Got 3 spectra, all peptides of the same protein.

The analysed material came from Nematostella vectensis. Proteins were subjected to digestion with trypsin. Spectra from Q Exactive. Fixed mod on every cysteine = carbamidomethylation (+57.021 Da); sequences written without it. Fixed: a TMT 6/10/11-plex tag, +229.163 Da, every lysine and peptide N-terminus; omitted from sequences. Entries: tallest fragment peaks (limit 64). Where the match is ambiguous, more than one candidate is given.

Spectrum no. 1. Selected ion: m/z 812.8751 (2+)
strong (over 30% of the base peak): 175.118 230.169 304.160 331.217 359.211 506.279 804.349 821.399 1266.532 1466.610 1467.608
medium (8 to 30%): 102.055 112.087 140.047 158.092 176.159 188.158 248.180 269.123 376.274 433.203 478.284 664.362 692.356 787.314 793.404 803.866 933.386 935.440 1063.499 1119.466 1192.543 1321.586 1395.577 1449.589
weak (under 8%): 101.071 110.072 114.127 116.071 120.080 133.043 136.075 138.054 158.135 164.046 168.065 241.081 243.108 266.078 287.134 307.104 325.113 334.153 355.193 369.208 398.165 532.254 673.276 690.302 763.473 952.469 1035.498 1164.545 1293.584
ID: EFWENQEEER
Confidence: near certain, 99%
Assigned peaks:
mz,ion
101.07,imm. Q
102.06,imm. E
112.09,imm. R-NH3
120.08,imm. F
158.09,y1-NH3
175.12,y1
230.17,cleaved tag
243.11,internal-NQ
287.13,y2-NH3
304.16,y2
331.22,a1
334.15,internal-FW
359.21,b1
433.20,y3
478.28,a2
506.28,b2
664.36,a3
673.28,y5-NH3
690.30,y5
692.36,b3
787.31,y6-NH3
793.40,a4
803.87,parent-H2O++
804.35,y6
821.40,b4
933.39,y7
935.44,b5
1035.50,a6
1063.50,b6
1119.47,y8
1164.55,a7
1192.54,b7
1266.53,y9
1293.58,a8
1321.59,b8

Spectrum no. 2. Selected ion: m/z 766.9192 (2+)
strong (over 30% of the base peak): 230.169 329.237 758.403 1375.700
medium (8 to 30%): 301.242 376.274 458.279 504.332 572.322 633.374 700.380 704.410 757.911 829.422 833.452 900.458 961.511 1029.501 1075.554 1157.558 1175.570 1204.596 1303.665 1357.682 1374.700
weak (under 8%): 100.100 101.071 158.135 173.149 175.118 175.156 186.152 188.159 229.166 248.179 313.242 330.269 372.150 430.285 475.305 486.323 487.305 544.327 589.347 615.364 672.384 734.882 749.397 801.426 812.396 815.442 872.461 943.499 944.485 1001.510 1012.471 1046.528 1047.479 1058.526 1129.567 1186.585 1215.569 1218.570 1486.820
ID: VENQEAEQK
Confidence: near certain, 99%
Assigned peaks:
mz,ion
101.07,imm. Q
230.17,cleaved tag
301.24,a1
329.24,b1
372.15,internal-ENQ
376.27,y1
430.29,a2
458.28,b2
486.32,y2-H2O
487.31,y2-NH3
504.33,y2
544.33,a3
572.32,b3
615.36,y3-H2O
633.37,y3
672.38,a4
700.38,b4
704.41,y4
757.91,parent-H2O++
758.40,parent-NH3++
801.43,a5
812.40,b5-NH3
815.44,y5-H2O
829.42,b5
833.45,y5
872.46,a6
900.46,b6
943.50,y6-H2O
944.49,y6-NH3
961.51,y6
1001.51,a7
1012.47,b7-NH3
1029.50,b7
1058.53,y7-NH3
1075.55,y7
1129.57,a8
1157.56,b8
1186.59,y8-H2O
1204.60,y8

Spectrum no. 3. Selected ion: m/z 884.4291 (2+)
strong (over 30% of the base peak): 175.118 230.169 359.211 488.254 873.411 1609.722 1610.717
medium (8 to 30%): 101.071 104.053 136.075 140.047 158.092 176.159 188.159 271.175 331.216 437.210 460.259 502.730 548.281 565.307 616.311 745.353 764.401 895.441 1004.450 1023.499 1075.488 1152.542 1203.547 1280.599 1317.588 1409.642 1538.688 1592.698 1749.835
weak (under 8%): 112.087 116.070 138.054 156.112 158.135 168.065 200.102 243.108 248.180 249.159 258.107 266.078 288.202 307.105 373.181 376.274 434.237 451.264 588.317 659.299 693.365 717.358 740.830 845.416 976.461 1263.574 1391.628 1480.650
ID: EEQEQMAQNYLR
Confidence: near certain, 99%
Assigned peaks:
mz,ion
101.07,imm. Q
104.05,imm. M
112.09,imm. R-NH3
136.08,imm. Y
158.09,y1-NH3
175.12,y1
200.10,internal-AQ
230.17,cleaved tag
243.11,internal-QN
258.11,internal-EQ
271.18,y2-NH3
288.20,y2
331.22,a1
359.21,b1
434.24,y3-NH3
451.26,y3
460.26,a2
488.25,b2
548.28,y4-NH3
565.31,y4
588.32,a3
616.31,b3
693.37,y5
717.36,a4
745.35,b4
764.40,y6
845.42,a5
873.41,b5
895.44,y7
976.46,a6
1004.45,b6
1023.50,y8
1075.49,b7
1152.54,y9
1203.55,b8
1263.57,y10-NH3
1280.60,y10
1317.59,b9
1391.63,y11-H2O
1409.64,y11
1480.65,b10

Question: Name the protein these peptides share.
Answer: Eukaryotic translation initiation factor 3 subunit A (v1g190699, A7SK48).

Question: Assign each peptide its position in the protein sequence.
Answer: EEQEQMAQNYLR (554-565), VENQEAEQK (608-616), EFWENQEEER (729-738).

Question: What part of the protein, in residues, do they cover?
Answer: 3% (31 of 953 residues).